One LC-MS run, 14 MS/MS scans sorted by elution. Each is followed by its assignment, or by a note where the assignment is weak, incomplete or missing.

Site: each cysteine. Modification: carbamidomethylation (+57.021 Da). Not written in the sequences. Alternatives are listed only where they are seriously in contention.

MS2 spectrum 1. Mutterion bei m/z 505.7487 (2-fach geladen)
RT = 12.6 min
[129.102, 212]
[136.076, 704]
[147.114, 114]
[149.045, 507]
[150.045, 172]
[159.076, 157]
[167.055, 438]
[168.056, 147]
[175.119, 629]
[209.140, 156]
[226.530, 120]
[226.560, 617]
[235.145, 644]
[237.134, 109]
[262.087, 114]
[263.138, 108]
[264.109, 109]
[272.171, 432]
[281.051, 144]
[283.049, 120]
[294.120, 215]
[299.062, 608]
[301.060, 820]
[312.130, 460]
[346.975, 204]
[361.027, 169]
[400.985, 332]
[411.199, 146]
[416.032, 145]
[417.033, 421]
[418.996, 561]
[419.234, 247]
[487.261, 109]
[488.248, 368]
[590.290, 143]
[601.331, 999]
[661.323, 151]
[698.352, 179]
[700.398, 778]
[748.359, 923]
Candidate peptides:
1) YVSAAAEGSR 0.90
Modified residues: none; Mass error: -0.0 ppm; Bond coverage: 4 of 9; From protein: uS12 prolyl 3,4-dihydroxylase (FOMPIDRAFT_1028520, S8FQY9); Location: 603-612; Neutral mass: 1009.483 Da
Peak annotations:
[129.102, 212] [?]
[136.076, 704] [imm Y]
[147.114, 114] [?]
[149.045, 507] [?]
[150.045, 172] [?]
[159.076, 157] [?]
[167.055, 438] [?]
[168.056, 147] [?]
[175.119, 629] [y1]
[209.140, 156] [?]
[226.530, 120] [?]
[226.560, 617] [?]
[235.145, 644] [a2]
[237.134, 109] [?]
[262.087, 114] [?]
[263.138, 108] [b2]
[264.109, 109] [?]
[272.171, 432] [?]
[281.051, 144] [?]
[283.049, 120] [?]
[294.120, 215] [?]
[299.062, 608] [?]
[301.060, 820] [?]
[312.130, 460] [?]
[346.975, 204] [?]
[361.027, 169] [?]
[400.985, 332] [?]
[411.199, 146] [?]
[416.032, 145] [?]
[417.033, 421] [?]
[418.996, 561] [?]
[419.234, 247] [?]
[487.261, 109] [?]
[488.248, 368] [?]
[590.290, 143] [y6]
[601.331, 999] [?]
[661.323, 151] [y7]
[698.352, 179] [?]
[700.398, 778] [?]
[748.359, 923] [y8]

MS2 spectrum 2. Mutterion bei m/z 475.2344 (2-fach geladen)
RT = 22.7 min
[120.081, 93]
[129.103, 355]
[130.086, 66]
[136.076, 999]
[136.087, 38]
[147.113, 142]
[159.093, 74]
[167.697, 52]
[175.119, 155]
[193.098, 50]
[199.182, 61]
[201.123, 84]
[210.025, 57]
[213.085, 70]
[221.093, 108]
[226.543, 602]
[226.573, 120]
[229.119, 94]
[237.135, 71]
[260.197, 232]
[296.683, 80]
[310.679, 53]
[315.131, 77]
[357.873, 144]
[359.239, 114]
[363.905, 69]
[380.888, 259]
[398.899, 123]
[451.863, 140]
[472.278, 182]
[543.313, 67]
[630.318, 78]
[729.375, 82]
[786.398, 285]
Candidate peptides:
1) YGGEAPDLK 0.99
Modified residues: none; Mass error: -1.1 ppm; Bond coverage: 6 of 8; From protein: Phosphatidylinositol transfer protein SFH5 (FOMPIDRAFT_1023350, S8E8B7); Location: 311-319; Neutral mass: 948.454 Da
Peak annotations:
[120.081, 93] [?]
[129.103, 355] [y1-H2O]
[130.086, 66] [y1-NH3]
[136.076, 999] [imm Y]
[136.087, 38] [?]
[147.113, 142] [y1]
[159.093, 74] [?]
[167.697, 52] [?]
[175.119, 155] [?]
[193.098, 50] [a2]
[199.182, 61] [?]
[201.123, 84] [int(DL-CO)]
[210.025, 57] [?]
[213.085, 70] [?]
[221.093, 108] [b2]
[226.543, 602] [?]
[226.573, 120] [?]
[229.119, 94] [int(DL)]
[237.135, 71] [?]
[260.197, 232] [y2]
[296.683, 80] [?]
[310.679, 53] [?]
[315.131, 77] [int(GGEA)]
[357.873, 144] [?]
[359.239, 114] [?]
[363.905, 69] [?]
[380.888, 259] [?]
[398.899, 123] [?]
[451.863, 140] [?]
[472.278, 182] [y4]
[543.313, 67] [y5]
[630.318, 78] [?]
[729.375, 82] [y7]
[786.398, 285] [y8]

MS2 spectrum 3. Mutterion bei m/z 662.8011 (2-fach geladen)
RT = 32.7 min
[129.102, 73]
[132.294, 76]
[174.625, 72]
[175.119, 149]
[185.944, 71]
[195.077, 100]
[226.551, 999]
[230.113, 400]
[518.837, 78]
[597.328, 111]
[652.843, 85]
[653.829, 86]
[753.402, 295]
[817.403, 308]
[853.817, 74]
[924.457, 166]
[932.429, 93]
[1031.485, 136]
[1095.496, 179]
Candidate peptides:
1) TQYDPNNVM(ox)AR 0.90
Modified residues: oxidation on M9; Mass error: -0.1 ppm; Bond coverage: 4 of 10; From protein: FAD-binding PCMH-type domain-containing protein (FOMPIDRAFT_83615, S8E0Q3); Location: 468-478; Neutral mass: 1323.588 Da
Peak annotations:
[129.102, 73] [?]
[132.294, 76] [?]
[174.625, 72] [?]
[175.119, 149] [y1]
[185.944, 71] [?]
[195.077, 100] [?]
[226.551, 999] [?]
[230.113, 400] [b2]
[518.837, 78] [?]
[597.328, 111] [?]
[652.843, 85] [?]
[653.829, 86] [?]
[753.402, 295] [y7-CH4SO]
[817.403, 308] [y7]
[853.817, 74] [?]
[924.457, 166] [?]
[932.429, 93] [b8]
[1031.485, 136] [?]
[1095.496, 179] [y9]

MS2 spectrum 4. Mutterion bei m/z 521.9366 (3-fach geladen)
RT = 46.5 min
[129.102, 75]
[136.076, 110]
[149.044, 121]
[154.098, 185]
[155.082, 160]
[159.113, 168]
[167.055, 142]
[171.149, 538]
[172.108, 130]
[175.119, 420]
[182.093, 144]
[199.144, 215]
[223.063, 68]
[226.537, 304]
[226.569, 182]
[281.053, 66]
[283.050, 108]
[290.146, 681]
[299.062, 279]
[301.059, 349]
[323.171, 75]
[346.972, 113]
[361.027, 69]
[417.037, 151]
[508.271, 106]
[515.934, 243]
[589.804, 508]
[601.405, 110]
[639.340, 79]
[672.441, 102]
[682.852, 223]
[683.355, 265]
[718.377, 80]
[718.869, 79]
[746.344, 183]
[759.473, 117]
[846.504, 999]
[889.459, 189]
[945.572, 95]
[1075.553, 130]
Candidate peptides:
1) QASVYLRPMIDDR 0.99
Modified residues: none; Mass error: +0.3 ppm; Bond coverage: 8 of 12; From protein: Cytochrome P450 (FOMPIDRAFT_132141, S8F2E8); Location: 236-248; Neutral mass: 1562.788 Da
Peak annotations:
[129.102, 75] [?]
[136.076, 110] [imm Y]
[149.044, 121] [?]
[154.098, 185] [?]
[155.082, 160] [?]
[159.113, 168] [?]
[167.055, 142] [?]
[171.149, 538] [?]
[172.108, 130] [a2]
[175.119, 420] [y1]
[182.093, 144] [b2-H2O]
[199.144, 215] [?]
[223.063, 68] [?]
[226.537, 304] [?]
[226.569, 182] [?]
[281.053, 66] [?]
[283.050, 108] [?]
[290.146, 681] [y2]
[299.062, 279] [?]
[301.059, 349] [?]
[323.171, 75] [?]
[346.972, 113] [?]
[361.027, 69] [?]
[417.037, 151] [?]
[508.271, 106] [y8(2+)]
[515.934, 243] [parent-H2O(3+)]
[589.804, 508] [y9(2+)]
[601.405, 110] [?]
[639.340, 79] [y10(2+)]
[672.441, 102] [?]
[682.852, 223] [y11(2+)]
[683.355, 265] [y11(2+) 13C]
[718.377, 80] [y12(2+)]
[718.869, 79] [?]
[746.344, 183] [y6]
[759.473, 117] [?]
[846.504, 999] [?]
[889.459, 189] [?]
[945.572, 95] [?]
[1075.553, 130] [?]
Likely also present: VVSSASIILR, charge 2, m/z 522.82; its peaks: 199.14 [b2], 601.41 [y5], 672.44 [y6], 759.47 [y7], 846.50 [y8], 945.57 [y9]

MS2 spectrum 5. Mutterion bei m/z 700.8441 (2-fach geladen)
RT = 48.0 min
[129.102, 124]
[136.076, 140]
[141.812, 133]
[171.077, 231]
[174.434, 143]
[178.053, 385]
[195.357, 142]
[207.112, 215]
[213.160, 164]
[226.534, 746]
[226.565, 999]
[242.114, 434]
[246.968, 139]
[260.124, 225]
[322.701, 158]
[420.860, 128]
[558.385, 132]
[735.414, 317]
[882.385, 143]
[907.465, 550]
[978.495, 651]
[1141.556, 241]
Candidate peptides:
1) TSAYAGDATFIAGR 0.90
Modified residues: none; Mass error: +0.3 ppm; Bond coverage: 4 of 13; From protein: Carboxylic ester hydrolase (FOMPIDRAFT_50199, S8DPS1); Location: 409-422; Neutral mass: 1399.674 Da
Peak annotations:
[129.102, 124] [?]
[136.076, 140] [imm Y]
[141.812, 133] [?]
[171.077, 231] [b2-H2O]
[174.434, 143] [?]
[178.053, 385] [?]
[195.357, 142] [?]
[207.112, 215] [?]
[213.160, 164] [?]
[226.534, 746] [?]
[226.565, 999] [?]
[242.114, 434] [b3-H2O]
[246.968, 139] [?]
[260.124, 225] [b3]
[322.701, 158] [?]
[420.860, 128] [?]
[558.385, 132] [?]
[735.414, 317] [y7]
[882.385, 143] [?]
[907.465, 550] [y9]
[978.495, 651] [y10]
[1141.556, 241] [y11]

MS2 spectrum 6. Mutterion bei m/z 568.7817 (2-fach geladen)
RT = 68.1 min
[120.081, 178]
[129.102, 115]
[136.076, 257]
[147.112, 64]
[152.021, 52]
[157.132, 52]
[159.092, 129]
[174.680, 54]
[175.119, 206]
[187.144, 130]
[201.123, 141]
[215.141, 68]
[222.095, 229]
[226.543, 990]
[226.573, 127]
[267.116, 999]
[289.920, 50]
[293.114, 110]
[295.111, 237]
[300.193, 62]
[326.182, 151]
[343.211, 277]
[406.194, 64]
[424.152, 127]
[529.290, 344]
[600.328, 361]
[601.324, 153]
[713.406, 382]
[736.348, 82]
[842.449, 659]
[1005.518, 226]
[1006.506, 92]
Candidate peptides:
1) MYELAWPAR 0.99
Modified residues: none; Mass error: +0.3 ppm; Bond coverage: 7 of 8; From protein: Uncharacterized protein (FOMPIDRAFT_161733, S8FP49); Location: 487-495; Neutral mass: 1135.549 Da
Peak annotations:
[120.081, 178] [?]
[129.102, 115] [?]
[136.076, 257] [imm Y]
[147.112, 64] [?]
[152.021, 52] [?]
[157.132, 52] [?]
[159.092, 129] [imm W]
[174.680, 54] [?]
[175.119, 206] [y1]
[187.144, 130] [?]
[201.123, 141] [?]
[215.141, 68] [?]
[222.095, 229] [?]
[226.543, 990] [?]
[226.573, 127] [?]
[267.116, 999] [a2]
[289.920, 50] [?]
[293.114, 110] [int(YE)]
[295.111, 237] [b2]
[300.193, 62] [?]
[326.182, 151] [y3-NH3]
[343.211, 277] [y3]
[406.194, 64] [?]
[424.152, 127] [b3]
[529.290, 344] [y4]
[600.328, 361] [y5]
[601.324, 153] [?]
[713.406, 382] [y6]
[736.348, 82] [?]
[842.449, 659] [y7]
[1005.518, 226] [y8]
[1006.506, 92] [?]

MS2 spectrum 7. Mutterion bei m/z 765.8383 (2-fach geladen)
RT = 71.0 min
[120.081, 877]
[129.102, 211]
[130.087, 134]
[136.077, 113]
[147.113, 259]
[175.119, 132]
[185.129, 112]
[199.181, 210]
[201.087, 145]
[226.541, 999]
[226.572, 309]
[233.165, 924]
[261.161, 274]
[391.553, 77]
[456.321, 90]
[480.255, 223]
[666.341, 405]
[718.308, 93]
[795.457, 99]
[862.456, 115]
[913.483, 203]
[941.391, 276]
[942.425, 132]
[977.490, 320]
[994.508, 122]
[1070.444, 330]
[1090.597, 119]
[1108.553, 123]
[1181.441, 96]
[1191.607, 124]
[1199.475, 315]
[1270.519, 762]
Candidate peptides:
1) FIAEECDWGFTR 0.99
Modified residues: only the fixed ones; Mass error: +0.7 ppm; Bond coverage: 7 of 11; Neutral mass: 1529.662 Da
Peak annotations:
[120.081, 877] [imm F]
[129.102, 211] [?]
[130.087, 134] [?]
[136.077, 113] [?]
[147.113, 259] [?]
[175.119, 132] [y1]
[185.129, 112] [int(IA)]
[199.181, 210] [?]
[201.087, 145] [int(AE)]
[226.541, 999] [?]
[226.572, 309] [?]
[233.165, 924] [a2]
[261.161, 274] [b2]
[391.553, 77] [?]
[456.321, 90] [?]
[480.255, 223] [y4]
[666.341, 405] [y5]
[718.308, 93] [?]
[795.457, 99] [?]
[862.456, 115] [?]
[913.483, 203] [?]
[941.391, 276] [y7]
[942.425, 132] [?]
[977.490, 320] [?]
[994.508, 122] [?]
[1070.444, 330] [y8]
[1090.597, 119] [?]
[1108.553, 123] [?]
[1181.441, 96] [?]
[1191.607, 124] [?]
[1199.475, 315] [y9]
[1270.519, 762] [y10]

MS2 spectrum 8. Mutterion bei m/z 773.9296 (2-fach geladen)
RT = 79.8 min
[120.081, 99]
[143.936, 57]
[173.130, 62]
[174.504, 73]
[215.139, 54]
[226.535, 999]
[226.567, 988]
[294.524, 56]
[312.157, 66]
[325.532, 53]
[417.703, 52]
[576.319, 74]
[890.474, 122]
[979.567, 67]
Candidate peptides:
1) LSELTISNIGGAMLK 0.60
Neutral mass: 1545.845 Da
Peak annotations:
[120.081, 99] [?]
[143.936, 57] [?]
[173.130, 62] [a2]
[174.504, 73] [?]
[215.139, 54] [?]
[226.535, 999] [?]
[226.567, 988] [?]
[294.524, 56] [?]
[312.157, 66] [b3-H2O]
[325.532, 53] [?]
[417.703, 52] [?]
[576.319, 74] [y6]
[890.474, 122] [y9]
[979.567, 67] [?]

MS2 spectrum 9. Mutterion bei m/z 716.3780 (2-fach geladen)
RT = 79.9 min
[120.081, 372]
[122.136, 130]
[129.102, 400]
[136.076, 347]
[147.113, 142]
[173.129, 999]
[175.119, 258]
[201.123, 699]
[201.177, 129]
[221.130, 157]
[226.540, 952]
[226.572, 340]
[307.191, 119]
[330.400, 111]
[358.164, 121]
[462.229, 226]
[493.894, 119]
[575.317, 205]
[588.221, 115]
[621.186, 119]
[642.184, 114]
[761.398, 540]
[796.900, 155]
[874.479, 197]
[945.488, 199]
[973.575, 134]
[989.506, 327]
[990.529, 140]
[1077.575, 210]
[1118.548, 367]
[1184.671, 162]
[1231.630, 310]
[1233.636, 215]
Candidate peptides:
1) TVIEDIWISEAR 0.99
Modified residues: none; Mass error: +0.6 ppm; Bond coverage: 8 of 11; From protein: Calnexin (FOMPIDRAFT_1040529, S8FQB4); Location: 539-550; Neutral mass: 1430.741 Da
Peak annotations:
[120.081, 372] [?]
[122.136, 130] [?]
[129.102, 400] [?]
[136.076, 347] [?]
[147.113, 142] [?]
[173.129, 999] [a2]
[175.119, 258] [y1]
[201.123, 699] [b2]
[201.177, 129] [?]
[221.130, 157] [?]
[226.540, 952] [?]
[226.572, 340] [?]
[307.191, 119] [?]
[330.400, 111] [?]
[358.164, 121] [int(IED)]
[462.229, 226] [y4]
[493.894, 119] [?]
[575.317, 205] [y5]
[588.221, 115] [?]
[621.186, 119] [?]
[642.184, 114] [?]
[761.398, 540] [y6]
[796.900, 155] [?]
[874.479, 197] [y7]
[945.488, 199] [?]
[973.575, 134] [?]
[989.506, 327] [y8]
[990.529, 140] [?]
[1077.575, 210] [?]
[1118.548, 367] [y9]
[1184.671, 162] [?]
[1231.630, 310] [y10]
[1233.636, 215] [?]

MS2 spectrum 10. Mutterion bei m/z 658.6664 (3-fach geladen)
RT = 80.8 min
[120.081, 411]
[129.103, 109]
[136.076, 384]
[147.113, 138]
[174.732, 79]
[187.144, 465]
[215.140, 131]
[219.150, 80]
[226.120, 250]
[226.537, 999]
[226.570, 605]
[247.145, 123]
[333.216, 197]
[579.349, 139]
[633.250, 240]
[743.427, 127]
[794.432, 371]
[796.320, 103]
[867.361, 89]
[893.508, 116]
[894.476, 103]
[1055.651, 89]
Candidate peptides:
1) TIPQYEDYAVSQFVSVK 0.90
Modified residues: none; Mass error: -0.4 ppm; Bond coverage: 6 of 16; From protein: Rhamnogalacturonase A/B/Epimerase-like pectate lyase domain-containing protein (FOMPIDRAFT_68535, S8G7F5); Location: 363-379; Neutral mass: 1972.977 Da
Peak annotations:
[120.081, 411] [imm F]
[129.103, 109] [y1-H2O]
[136.076, 384] [imm Y]
[147.113, 138] [y1]
[174.732, 79] [?]
[187.144, 465] [a2]
[215.140, 131] [b2]
[219.150, 80] [int(FV-CO)]
[226.120, 250] [int(PQ)]
[226.537, 999] [?]
[226.570, 605] [?]
[247.145, 123] [int(FV)]
[333.216, 197] [y3]
[579.349, 139] [y5]
[633.250, 240] [int(PQYED)]
[743.427, 127] [?]
[794.432, 371] [y7]
[796.320, 103] [int(PQYEDY)]
[867.361, 89] [?]
[893.508, 116] [y8]
[894.476, 103] [?]
[1055.651, 89] [?]

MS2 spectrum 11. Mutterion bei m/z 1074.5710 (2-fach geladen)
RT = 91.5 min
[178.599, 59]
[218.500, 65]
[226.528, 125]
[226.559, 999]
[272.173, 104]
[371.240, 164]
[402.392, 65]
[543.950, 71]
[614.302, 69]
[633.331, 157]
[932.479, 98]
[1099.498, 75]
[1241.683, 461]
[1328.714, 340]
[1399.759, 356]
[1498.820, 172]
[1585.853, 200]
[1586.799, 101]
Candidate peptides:
1) VAQTYSVASPIVAIDFDVPR 0.90
Modified residues: none; Mass error: +0.5 ppm; Bond coverage: 9 of 19; From protein: Enhancer of mRNA-decapping protein 4 WD40 repeat region domain-containing protein (FOMPIDRAFT_1026825, S8ESN7); Location: 599-618; Neutral mass: 2147.127 Da
Peak annotations:
[178.599, 59] [?]
[218.500, 65] [?]
[226.528, 125] [?]
[226.559, 999] [?]
[272.173, 104] [y2]
[371.240, 164] [y3]
[402.392, 65] [?]
[543.950, 71] [?]
[614.302, 69] [?]
[633.331, 157] [y5]
[932.479, 98] [y8]
[1099.498, 75] [?]
[1241.683, 461] [y11]
[1328.714, 340] [y12]
[1399.759, 356] [y13]
[1498.820, 172] [y14]
[1585.853, 200] [y15]
[1586.799, 101] [?]

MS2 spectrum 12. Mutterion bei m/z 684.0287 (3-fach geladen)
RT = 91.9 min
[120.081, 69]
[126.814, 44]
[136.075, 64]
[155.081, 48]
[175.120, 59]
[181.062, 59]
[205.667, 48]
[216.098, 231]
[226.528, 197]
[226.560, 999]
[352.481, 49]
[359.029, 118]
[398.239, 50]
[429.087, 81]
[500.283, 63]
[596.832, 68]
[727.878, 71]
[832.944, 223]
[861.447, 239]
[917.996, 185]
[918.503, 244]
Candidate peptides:
1) SQLGPLFDVVDRYSQGLR 0.90
Modified residues: none; Mass error: -0.0 ppm; Bond coverage: 6 of 17; From protein: Uncharacterized protein (FOMPIDRAFT_97285, S8ECV4); Location: 882-899; Neutral mass: 2049.064 Da
Peak annotations:
[120.081, 69] [imm F]
[126.814, 44] [?]
[136.075, 64] [imm Y]
[155.081, 48] [?]
[175.120, 59] [y1]
[181.062, 59] [?]
[205.667, 48] [?]
[216.098, 231] [b2]
[226.528, 197] [?]
[226.560, 999] [?]
[352.481, 49] [?]
[359.029, 118] [?]
[398.239, 50] [?]
[429.087, 81] [?]
[500.283, 63] [?]
[596.832, 68] [y10(2+)]
[727.878, 71] [y12(2+)]
[832.944, 223] [y14(2+)]
[861.447, 239] [y15(2+)]
[917.996, 185] [y16(2+)]
[918.503, 244] [y16(2+) 13C]

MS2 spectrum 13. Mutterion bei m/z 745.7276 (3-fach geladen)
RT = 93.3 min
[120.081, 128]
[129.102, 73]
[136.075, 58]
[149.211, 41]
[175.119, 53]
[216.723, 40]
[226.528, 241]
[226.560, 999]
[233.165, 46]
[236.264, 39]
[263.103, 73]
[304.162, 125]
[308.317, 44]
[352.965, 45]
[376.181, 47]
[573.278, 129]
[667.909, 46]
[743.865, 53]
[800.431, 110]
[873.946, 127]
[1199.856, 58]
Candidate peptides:
1) FDLLFLILDKPTRDEDER 0.90
Modified residues: none; Mass error: +1.2 ppm; Bond coverage: 8 of 17; From protein: DNA replication licensing factor MCM7 (MCM7, S8F568); Location: 537-554; Neutral mass: 2234.161 Da
Peak annotations:
[120.081, 128] [imm F]
[129.102, 73] [?]
[136.075, 58] [?]
[149.211, 41] [?]
[175.119, 53] [y1]
[216.723, 40] [?]
[226.528, 241] [?]
[226.560, 999] [?]
[233.165, 46] [?]
[236.264, 39] [?]
[263.103, 73] [b2]
[304.162, 125] [y2]
[308.317, 44] [?]
[352.965, 45] [?]
[376.181, 47] [b3]
[573.278, 129] [y9(2+)]
[667.909, 46] [?]
[743.865, 53] [y12(2+)]
[800.431, 110] [y13(2+)]
[873.946, 127] [y14(2+)]
[1199.856, 58] [?]

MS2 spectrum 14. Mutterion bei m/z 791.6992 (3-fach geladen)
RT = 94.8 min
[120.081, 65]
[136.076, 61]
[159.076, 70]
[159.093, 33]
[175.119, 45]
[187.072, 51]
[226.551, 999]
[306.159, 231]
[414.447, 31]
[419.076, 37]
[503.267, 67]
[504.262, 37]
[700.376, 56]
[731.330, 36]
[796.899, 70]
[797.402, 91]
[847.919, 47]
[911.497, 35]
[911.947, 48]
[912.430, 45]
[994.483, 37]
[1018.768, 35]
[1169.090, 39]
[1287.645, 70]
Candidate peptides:
1) DASNYETPEVFDPLRFADMR 0.90
Modified residues: none; Mass error: +0.6 ppm; Bond coverage: 6 of 19; From protein: Cytochrome P450 (FOMPIDRAFT_132141, S8F2E8); Location: 394-413; Neutral mass: 2372.076 Da
Peak annotations:
[120.081, 65] [imm F]
[136.076, 61] [imm Y]
[159.076, 70] [a2]
[159.093, 33] [?]
[175.119, 45] [y1]
[187.072, 51] [b2]
[226.551, 999] [?]
[306.159, 231] [y2]
[414.447, 31] [?]
[419.076, 37] [?]
[503.267, 67] [y8(2+)]
[504.262, 37] [?]
[700.376, 56] [int(PLRFAD)]
[731.330, 36] [?]
[796.899, 70] [y13(2+)]
[797.402, 91] [y13(2+) 13C]
[847.919, 47] [?]
[911.497, 35] [?]
[911.947, 48] [y15(2+)]
[912.430, 45] [?]
[994.483, 37] [?]
[1018.768, 35] [?]
[1169.090, 39] [?]
[1287.645, 70] [?]

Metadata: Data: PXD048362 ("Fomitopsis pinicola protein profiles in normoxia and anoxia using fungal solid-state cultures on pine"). The sample originates from Fomitopsis pinicola. The digesting enzyme was trypsin. Acquisition was done on Orbitrap Exploris 480.